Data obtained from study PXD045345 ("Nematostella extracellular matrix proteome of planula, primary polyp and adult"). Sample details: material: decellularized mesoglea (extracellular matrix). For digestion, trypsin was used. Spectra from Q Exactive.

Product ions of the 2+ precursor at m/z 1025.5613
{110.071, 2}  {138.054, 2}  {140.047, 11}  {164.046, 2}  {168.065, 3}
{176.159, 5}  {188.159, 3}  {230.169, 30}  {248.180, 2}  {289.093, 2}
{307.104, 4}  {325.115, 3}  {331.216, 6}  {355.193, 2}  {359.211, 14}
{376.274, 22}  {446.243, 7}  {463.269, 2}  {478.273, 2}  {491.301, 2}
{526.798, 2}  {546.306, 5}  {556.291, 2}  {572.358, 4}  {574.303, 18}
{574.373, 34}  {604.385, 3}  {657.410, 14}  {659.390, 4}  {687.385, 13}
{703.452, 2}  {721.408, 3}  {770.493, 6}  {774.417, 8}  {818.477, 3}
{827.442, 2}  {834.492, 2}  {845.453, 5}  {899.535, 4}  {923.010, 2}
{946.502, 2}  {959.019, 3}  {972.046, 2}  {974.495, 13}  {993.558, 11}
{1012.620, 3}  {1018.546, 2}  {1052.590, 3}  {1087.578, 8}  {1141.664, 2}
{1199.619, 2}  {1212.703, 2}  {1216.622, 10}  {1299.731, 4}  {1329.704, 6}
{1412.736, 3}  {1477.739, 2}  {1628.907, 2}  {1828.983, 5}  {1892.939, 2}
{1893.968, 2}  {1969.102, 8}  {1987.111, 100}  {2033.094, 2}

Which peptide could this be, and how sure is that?
[TMT6plex]-ESQISAEIELM[Oxidation]PTK[TMT6plex], 0.99

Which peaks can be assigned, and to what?
230.169 -> intact tag; 331.216 -> a1; 359.211 -> b1; 376.274 -> y1; 446.243 -> b2; 546.306 -> a3; 556.291 -> b3-H2O; 574.303 -> b3; 574.373 -> y3; 657.410 -> y4-CH4SO; 659.390 -> a4; 687.385 -> b4; 721.408 -> y4; 770.493 -> y5-CH4SO; 774.417 -> b5; 827.442 -> b6-H2O; 834.492 -> y5; 845.453 -> b6; 899.535 -> y6-CH4SO; 946.502 -> y6-NH3; 974.495 -> b7; 993.558 -> precursor-CH4SO++; 1012.620 -> y7-CH4SO; 1087.578 -> b8; 1141.664 -> y8-CH4SO; 1212.703 -> y9-CH4SO; 1216.622 -> b9; 1299.731 -> y10-CH4SO; 1329.704 -> b10; 1412.736 -> b11-CH4SO